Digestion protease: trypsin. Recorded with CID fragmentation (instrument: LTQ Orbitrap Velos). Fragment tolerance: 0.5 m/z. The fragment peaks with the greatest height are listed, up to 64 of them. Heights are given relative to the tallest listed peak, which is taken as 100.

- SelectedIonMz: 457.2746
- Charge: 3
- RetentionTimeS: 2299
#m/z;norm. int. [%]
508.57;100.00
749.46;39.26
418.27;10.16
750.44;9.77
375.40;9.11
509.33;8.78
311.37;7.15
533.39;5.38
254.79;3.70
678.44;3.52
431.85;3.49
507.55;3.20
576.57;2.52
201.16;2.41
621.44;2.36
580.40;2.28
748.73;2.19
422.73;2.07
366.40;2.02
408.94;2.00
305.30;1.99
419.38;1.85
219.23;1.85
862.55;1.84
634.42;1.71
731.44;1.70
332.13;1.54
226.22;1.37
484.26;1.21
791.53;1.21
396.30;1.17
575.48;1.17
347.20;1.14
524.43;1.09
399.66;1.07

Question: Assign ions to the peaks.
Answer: 508.57 y(2), 254.79 y(2)^2, 621.44 y(3), 311.37 y(3)^2, 418.27 b(1), 533.39 b(2), 749.46 b(4), 375.40 b(4)^2, 862.55 b(5), 431.85 b(5)^2, 366.40 b(4)-18^2, 422.73 b(5)-18^2, 419.38 b(1) isotope, 750.44 b(4) isotope

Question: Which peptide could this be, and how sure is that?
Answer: [iTRAQ8plex]-IDTDLGK[iTRAQ8plex]
Posterior probability: 0.99

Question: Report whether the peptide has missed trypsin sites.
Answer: None present.

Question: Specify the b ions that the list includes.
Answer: b1, b2, b4 and b5.

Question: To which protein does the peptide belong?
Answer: Succinate dehydrogenase [ubiquinone] iron-sulfur subunit, mitochondrial (Sdhb, P21913, Rattus norvegicus), residues 119 to 125; number of other genes with the same peptide: 1.